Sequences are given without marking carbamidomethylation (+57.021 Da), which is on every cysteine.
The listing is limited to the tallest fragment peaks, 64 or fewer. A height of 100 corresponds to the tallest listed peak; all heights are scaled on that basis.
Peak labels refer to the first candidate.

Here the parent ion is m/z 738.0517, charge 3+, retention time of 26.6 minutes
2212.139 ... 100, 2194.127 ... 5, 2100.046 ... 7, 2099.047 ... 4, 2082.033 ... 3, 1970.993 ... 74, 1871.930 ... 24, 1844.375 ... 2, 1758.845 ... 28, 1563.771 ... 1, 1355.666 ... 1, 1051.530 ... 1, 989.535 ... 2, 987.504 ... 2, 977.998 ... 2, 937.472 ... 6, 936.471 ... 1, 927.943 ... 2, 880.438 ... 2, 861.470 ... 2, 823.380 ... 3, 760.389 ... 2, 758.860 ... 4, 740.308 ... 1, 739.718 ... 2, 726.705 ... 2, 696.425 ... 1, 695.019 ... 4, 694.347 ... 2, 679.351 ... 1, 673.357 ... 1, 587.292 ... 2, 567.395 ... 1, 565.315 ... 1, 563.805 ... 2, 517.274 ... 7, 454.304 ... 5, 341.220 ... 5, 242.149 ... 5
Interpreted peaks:
242.149  b2
341.220  b3
454.304  b4
517.274  y5
563.805  y11++
567.395  b5
673.357  y7
696.425  b6
758.860  y14++
760.389  y8
823.380  y15++
927.943  y17-NH3++
936.471  y17++
989.535  y10
1758.845  y16
1871.930  y17
1970.993  y18
2082.033  y19-NH3
2099.047  y19
2100.046  y19 iso1
2212.139  prec
Proposed peptide: IQVILECTEHKTSGVPGTSR, probability 99%
Mods: only the fixed ones | Formula: C93H158N28O32S | Mass error: +0.7 ppm | Matched intensity: 87% | Bonds covered: 11 of 19 | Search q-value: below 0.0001 | From protein: Large ribosomal subunit protein bL33 (rpmG, A5F9Z0) | Protein positions: 8-27 | Neutral mass: 2211.133 Da | Residues the ladder does not order: C7-E9, K11-T12, G14-V15, P16-R20

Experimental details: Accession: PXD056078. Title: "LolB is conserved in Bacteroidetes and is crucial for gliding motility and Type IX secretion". Organism: Flavobacterium johnsoniae. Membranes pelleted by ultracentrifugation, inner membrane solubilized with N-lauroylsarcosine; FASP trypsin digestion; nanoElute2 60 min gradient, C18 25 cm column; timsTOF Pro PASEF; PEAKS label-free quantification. Digestion: trypsin. Measured on timsTOF Pro.